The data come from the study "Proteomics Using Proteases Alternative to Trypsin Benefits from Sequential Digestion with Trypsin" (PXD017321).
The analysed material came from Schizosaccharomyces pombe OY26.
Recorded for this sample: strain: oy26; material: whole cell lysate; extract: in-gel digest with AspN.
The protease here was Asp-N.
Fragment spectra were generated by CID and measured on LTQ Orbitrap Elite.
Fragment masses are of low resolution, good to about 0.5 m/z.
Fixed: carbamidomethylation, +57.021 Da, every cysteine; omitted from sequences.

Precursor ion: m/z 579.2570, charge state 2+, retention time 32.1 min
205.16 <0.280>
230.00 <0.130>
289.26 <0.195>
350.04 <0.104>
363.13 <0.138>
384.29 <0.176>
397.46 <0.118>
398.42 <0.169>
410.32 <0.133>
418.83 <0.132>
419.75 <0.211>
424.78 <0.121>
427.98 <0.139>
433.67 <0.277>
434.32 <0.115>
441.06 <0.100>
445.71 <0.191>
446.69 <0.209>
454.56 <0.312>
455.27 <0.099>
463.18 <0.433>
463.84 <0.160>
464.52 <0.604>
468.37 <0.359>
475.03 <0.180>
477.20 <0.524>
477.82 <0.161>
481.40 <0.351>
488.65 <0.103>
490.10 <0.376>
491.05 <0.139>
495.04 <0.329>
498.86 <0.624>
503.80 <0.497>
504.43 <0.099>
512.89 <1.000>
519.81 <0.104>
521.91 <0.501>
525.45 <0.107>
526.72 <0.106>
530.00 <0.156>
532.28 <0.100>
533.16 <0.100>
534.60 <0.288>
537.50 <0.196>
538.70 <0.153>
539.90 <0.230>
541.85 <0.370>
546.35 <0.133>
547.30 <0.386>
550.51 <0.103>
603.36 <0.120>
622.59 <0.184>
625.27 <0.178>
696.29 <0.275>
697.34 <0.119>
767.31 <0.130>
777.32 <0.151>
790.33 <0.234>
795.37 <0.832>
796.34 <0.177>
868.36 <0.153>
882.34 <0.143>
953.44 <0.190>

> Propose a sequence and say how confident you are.
DDHKEAVSAAD
Conf.: 0.99
Also possible: none

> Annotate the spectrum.
mz,ion
205.16,y2
363.13,y4
533.16,y6
790.33,y8
464.52,y9^2
521.91,y10^2
625.27,b5
696.29,b6
795.37,b7
882.34,b8
953.44,b9
477.20,b9^2
350.04,b3-H2O
777.32,b7-H2O
512.89,b10^2 or y10-H2O^2
697.34,b6 M+1
796.34,b7 M+1

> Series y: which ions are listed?
y2, y4, y6, y8, y9 and y10.

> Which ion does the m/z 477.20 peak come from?
m/z 477.20 is due to b9^2, that is, the first 9 residues (DDHKEAVSA), charge 2+.

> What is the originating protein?
Protein phosphatase 2C homolog 3 (ptc3, Q09173), residues 404 to 414.

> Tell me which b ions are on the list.
b5, b6, b7, b8 and b9.